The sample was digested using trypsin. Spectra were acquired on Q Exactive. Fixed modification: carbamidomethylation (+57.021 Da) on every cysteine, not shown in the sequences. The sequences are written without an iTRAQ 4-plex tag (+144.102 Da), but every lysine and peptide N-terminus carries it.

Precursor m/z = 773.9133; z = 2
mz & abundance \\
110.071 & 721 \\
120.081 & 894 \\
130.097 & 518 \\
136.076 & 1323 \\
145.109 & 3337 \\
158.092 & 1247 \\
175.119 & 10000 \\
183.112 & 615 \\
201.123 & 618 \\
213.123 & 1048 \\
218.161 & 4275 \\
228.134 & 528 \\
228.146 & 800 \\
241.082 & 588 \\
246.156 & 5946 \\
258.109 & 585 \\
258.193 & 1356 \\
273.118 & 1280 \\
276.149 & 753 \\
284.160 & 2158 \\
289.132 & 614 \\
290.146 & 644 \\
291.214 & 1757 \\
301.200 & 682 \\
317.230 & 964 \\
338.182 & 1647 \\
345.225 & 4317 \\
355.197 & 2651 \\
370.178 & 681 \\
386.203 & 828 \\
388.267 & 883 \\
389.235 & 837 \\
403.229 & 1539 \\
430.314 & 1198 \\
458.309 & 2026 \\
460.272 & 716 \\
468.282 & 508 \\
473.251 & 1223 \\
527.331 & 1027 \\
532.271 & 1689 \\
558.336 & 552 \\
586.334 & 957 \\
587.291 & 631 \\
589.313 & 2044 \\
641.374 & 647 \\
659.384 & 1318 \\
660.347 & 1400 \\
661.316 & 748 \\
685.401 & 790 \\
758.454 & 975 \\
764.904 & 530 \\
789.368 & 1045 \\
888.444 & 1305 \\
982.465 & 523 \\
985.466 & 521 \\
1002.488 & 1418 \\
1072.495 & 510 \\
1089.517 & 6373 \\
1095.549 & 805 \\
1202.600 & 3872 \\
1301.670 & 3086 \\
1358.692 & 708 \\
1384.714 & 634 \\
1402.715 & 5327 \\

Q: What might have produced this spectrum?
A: TVLSNVQEELDR
Conf.: high
Could also be: -

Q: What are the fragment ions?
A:
* 145.11 = whole tag
* 158.09 = y1-NH3
* 175.12 = y1
* 183.11 = LS-H2O internal
* 201.12 = LS internal
* 218.16 = a1
* 228.13 = VQ internal
* 246.16 = b1
* 258.11 = QE internal
* 273.12 = y2-NH3
* 290.15 = y2
* 317.23 = a2
* 345.23 = b2
* 386.20 = y3-NH3
* 403.23 = y3
* 430.31 = a3
* 458.31 = b3
* 527.33 = b4-H2O
* 532.27 = y4
* 641.37 = b5-H2O
* 659.38 = b5
* 661.32 = y5
* 758.45 = b6
* 764.90 = p-H2O++
* 789.37 = y6
* 888.44 = y7
* 985.47 = y8-NH3
* 1002.49 = y8
* 1072.50 = y9-NH3
* 1089.52 = y9
* 1202.60 = y10
* 1301.67 = y11

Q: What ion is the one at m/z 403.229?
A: m/z 403.229 is y3: the last 3 residues (LDR), charge 1+.

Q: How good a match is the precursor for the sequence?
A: Computed m/z 773.9133, giving 0.0 ppm error.

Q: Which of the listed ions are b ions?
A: b1, b2, b3, b5 and b6.